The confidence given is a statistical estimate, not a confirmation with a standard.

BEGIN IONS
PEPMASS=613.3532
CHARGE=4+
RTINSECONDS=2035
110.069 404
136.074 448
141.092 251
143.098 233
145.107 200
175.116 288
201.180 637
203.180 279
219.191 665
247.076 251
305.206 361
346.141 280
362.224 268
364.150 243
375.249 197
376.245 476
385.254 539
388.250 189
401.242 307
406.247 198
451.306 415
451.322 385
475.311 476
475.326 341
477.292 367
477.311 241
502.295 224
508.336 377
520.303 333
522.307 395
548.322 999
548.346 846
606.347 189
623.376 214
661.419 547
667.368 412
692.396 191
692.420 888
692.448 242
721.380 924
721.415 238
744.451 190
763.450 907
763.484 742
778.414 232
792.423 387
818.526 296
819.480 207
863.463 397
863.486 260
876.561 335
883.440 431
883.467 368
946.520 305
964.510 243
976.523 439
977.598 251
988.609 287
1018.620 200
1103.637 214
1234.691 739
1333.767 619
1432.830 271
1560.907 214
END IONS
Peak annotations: [(1234.69, "y8"), (1333.77, "y9"), (661.42, "b4"), (477.29, "b2"), (401.24, "y4-NH3++"), (818.53, "y4"), (175.12, "y1"), (988.61, "y6"), (1432.83, "y10"), (1560.91, "y11"), (1103.64, "y7"), (819.48, "b6"), (744.45, "b5-H2O")]
What it could be:
1. [iTRAQ8plex]-TAALTGAQVVMDAVNK[iTRAQ8plex]PR | 99%
Modified residues: an iTRAQ 8-plex tag on the N-terminus and an iTRAQ 8-plex tag on K16
Precursor error: -4.1 ppm
Explained intensity: 19%
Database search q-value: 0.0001
Source protein: Inositol-1-monophosphatase (Ahy_B03g066265, A0A445A3U1)
Location: 87-104
Taxon: Arachis hypogaea
Order not shown by the fragments: T1-A2, A3-L4, T5-G6, A13-V14, N15-P17

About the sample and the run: organism=Arachis hypogaea. Sample conditions: run type: fraction series; material: shell; extract: high-pH reversed-phase peptide fraction; itraq channels: mixed treatment conditions. Proteolysis was carried out with trypsin. Instrument of acquisition: TripleTOF 5600.